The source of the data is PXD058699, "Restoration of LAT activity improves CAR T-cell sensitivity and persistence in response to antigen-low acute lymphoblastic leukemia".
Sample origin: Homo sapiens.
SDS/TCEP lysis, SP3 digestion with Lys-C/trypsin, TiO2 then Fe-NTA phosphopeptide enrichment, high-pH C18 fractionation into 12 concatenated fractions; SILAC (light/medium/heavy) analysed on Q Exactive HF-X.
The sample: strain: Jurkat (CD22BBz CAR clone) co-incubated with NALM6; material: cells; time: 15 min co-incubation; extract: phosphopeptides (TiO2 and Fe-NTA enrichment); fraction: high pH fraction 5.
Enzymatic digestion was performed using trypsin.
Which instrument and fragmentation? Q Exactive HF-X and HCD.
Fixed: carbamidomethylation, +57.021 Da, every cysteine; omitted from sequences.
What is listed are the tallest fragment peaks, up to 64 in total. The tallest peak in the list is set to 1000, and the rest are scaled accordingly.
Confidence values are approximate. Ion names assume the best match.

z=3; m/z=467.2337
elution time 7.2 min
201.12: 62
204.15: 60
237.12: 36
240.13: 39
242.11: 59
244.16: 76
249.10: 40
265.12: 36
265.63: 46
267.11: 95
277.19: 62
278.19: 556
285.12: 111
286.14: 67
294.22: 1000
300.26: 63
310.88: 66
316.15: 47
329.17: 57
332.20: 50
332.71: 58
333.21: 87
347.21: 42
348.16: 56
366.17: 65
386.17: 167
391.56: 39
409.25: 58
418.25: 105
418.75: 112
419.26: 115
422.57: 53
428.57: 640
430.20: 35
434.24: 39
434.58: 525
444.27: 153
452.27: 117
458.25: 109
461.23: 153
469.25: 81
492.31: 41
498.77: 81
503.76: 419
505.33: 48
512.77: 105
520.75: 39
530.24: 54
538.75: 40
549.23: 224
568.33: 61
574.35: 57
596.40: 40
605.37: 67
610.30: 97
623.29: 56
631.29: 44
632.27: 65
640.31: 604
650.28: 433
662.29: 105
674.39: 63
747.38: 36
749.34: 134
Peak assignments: none made
Best match: none found
Observed mass: 1398.679 Da